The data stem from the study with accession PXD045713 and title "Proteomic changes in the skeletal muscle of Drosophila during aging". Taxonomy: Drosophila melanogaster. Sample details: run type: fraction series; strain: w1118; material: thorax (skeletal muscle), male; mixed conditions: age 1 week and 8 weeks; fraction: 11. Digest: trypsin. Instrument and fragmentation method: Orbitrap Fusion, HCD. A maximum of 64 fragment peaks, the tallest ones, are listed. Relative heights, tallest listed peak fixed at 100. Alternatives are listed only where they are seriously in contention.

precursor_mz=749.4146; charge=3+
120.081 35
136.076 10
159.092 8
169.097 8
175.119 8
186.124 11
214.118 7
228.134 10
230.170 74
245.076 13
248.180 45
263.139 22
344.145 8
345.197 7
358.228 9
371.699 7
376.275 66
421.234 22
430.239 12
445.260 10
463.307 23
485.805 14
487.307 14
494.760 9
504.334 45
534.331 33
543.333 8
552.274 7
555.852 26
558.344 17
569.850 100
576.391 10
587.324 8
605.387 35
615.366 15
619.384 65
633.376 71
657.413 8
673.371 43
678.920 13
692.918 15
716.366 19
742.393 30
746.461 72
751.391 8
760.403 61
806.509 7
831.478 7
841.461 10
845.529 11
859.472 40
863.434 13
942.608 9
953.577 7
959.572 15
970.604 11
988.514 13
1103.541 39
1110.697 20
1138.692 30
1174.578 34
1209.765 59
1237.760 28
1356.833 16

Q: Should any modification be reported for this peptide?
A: Yes, it carries a TMT 6/10/11-plex tag on the N-terminus and a TMT 6/10/11-plex tag on K16.

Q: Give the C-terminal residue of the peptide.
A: Lysine, symbol K.

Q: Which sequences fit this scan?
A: [+229.1629]-QSLDSVEDALNVIEQK[+229.1629] (99%)

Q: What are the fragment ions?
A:
- internal-NV-28, 186.124
- internal-NV, 214.118
- internal-LN, 228.134
- tag ion, 230.170
- internal-ED, 245.076
- internal-VED, 344.145
- b1, 358.228
- y1, 376.275
- b2, 445.260
- y2-17, 487.307
- y2, 504.334
- b3, 558.344
- y3-18, 615.366
- y3, 633.376
- b4, 673.371
- b5-18, 742.393
- y4, 746.461
- b5, 760.403
- a6, 831.478
- b6-18, 841.461
- y5, 845.529
- b6, 859.472
- y6, 959.572
- b7, 988.514
- b8, 1103.541
- b9, 1174.578